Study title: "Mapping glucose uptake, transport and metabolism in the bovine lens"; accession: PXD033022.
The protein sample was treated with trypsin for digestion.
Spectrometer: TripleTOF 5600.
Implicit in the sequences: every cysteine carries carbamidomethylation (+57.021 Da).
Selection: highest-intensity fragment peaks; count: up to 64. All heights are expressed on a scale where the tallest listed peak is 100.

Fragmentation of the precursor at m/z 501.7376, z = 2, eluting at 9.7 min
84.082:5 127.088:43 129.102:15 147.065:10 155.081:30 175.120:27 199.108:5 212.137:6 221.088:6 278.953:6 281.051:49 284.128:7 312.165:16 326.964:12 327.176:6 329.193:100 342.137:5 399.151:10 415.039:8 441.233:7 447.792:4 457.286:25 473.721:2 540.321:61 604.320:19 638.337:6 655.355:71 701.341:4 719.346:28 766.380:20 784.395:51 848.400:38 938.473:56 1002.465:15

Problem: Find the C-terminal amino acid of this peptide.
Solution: Arginine, symbol R.

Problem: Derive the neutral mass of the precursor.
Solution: A neutral mass of 1001.461 Da follows from (m/z − 1.00728) × 2.

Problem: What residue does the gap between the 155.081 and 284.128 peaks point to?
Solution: Measured gap 129.047 versus residue mass 129.043: a match to glutamate (E).

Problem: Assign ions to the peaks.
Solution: y3+ 329.193, y6-CH4SO+ 655.355, y5-CH4SO+ 540.321, y7-CH4SO+ 784.395, a2+ 127.088, y7+ 848.400, b2+ 155.081, y6+ 719.346, y1+ 175.120, y4+ 457.286, y5+ 604.320, y3-NH3+ 312.165, precursor+ 1002.465, b4+ 399.151, b3+ 284.128, y6-H2O+ 701.341

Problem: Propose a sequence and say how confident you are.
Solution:
#1 GPEDM[+15.9949]KPGR (confidence 0.99)

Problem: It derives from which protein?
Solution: Filensin (BFSP1, Q06002), residues 392 to 400.

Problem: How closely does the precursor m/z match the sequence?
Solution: Theoretical m/z = 501.7373, thus error = +0.6 ppm.

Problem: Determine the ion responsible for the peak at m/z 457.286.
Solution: The ion y4+ gives the peak at m/z 457.286; it corresponds to the last 4 residues (KPGR), charge 1+.

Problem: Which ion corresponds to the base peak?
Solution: Ion: y3+. m/z: 329.193. Corresponds to the last 3 residues (PGR), charge 1+.